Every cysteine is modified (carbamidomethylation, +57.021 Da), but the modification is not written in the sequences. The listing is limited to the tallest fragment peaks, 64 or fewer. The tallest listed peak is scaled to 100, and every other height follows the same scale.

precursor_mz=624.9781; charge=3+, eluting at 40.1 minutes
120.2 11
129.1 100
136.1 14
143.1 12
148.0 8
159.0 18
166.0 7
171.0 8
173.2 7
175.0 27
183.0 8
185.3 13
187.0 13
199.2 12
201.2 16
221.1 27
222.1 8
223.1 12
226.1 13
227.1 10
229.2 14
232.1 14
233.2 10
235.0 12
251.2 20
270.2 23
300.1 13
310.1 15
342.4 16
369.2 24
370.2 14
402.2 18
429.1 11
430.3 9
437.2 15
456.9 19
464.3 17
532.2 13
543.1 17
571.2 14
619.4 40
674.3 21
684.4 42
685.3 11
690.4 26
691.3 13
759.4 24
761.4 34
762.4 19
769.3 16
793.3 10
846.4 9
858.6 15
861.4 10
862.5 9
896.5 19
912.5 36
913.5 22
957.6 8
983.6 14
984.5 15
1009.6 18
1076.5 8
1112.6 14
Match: VDREALLDAEAASYHGR, probability 99%
Formula: C79H125N25O28
Precursor mass error: -0.1 ppm
Bonds covered: 11 of 16
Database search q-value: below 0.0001
Source protein: Phosphogluconate dehydratase (edd, A0QP89)
Protein positions: 205-221
Neutral mass: 1871.912 Da
Fragment matches:
ion	m/z
Y immonium	136.1
y1	175.0
y3++	185.3
y2	232.1
y5++	310.1
y3	369.2
b8++	456.9
y4	532.2
y5	619.4
b6	684.4
b6 isotope	685.3
y6	690.4
y6 isotope	691.3
y7	761.4
y7 isotope	762.4
b8	912.5
b8 isotope	913.5
b9	983.6
y10	1076.5
b10	1112.6

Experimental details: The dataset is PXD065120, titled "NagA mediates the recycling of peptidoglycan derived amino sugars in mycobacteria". This one is from Mycolicibacterium smegmatis. Enzyme used for proteolysis: trypsin. Instrument for these spectra: Orbitrap Fusion. Expect fragment mass errors of up to 0.5 m/z.